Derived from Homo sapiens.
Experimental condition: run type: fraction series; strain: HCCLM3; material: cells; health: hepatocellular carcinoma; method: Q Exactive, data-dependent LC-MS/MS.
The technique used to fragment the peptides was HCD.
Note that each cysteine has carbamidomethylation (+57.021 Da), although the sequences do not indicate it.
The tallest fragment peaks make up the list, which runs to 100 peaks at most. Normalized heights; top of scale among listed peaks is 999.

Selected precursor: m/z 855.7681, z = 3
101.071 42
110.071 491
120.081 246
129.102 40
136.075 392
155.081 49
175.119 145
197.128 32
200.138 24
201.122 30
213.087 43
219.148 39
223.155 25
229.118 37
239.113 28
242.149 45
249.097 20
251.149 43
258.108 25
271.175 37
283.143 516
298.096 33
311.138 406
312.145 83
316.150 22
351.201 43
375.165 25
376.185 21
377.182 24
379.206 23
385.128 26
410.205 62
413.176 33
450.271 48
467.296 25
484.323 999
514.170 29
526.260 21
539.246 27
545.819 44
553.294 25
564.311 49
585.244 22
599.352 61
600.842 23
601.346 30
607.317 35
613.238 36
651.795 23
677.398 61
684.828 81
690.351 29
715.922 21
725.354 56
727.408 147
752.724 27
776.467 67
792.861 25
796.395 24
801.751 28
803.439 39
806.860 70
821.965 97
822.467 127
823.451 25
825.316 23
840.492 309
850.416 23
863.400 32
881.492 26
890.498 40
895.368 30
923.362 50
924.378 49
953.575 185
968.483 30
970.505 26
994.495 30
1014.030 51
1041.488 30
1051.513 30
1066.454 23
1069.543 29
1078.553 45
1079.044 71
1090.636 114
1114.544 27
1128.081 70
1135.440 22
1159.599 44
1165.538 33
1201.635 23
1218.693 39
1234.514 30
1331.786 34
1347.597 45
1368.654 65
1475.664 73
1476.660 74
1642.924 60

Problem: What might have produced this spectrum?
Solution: YFVESCHPDVIQHLLQDPVIR (prob. 99%)

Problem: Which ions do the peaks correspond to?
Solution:
101.071	Imm-Q
110.071	Imm-H
120.081	Imm-F
136.075	Imm-Y
175.119	y1
197.128	PV internal
201.122	VE-28 internal
213.087	PD internal
223.155	HL-28 internal
229.118	VE internal
242.149	IQ internal
251.149	HL internal
271.175	y2-17
283.143	a2
298.096	CH internal
311.138	b2
316.150	VES internal
376.185	FVE internal
379.206	IQH internal
385.128	SCH internal
410.205	b3
467.296	y4-17
484.323	y4
514.170	ESCH internal
539.246	b4
545.819	y9^2+
553.294	PDVIQ internal
599.352	y5
600.842	y10-18^2+
601.346	y10-17^2+
690.351	PDVIQH internal
715.922	y12^2+
727.408	y6
806.860	b13^2+
821.965	y14^2+
822.467	y7-18
823.451	y7-17
840.492	y7
863.400	b14^2+
881.492	y15-18^2+
890.498	y15^2+
923.362	b7
953.575	y8
970.505	y16^2+
1014.030	y17^2+
1041.488	b17^2+
1069.543	y18-18^2+
1078.553	y18^2+
1090.636	y9
1128.081	y19^2+
1135.440	b9
1201.635	y20^2+
1218.693	y10
1234.514	b10
1331.786	y11
1347.597	b11
1475.664	b12
1476.660	b12 13C
1642.924	y14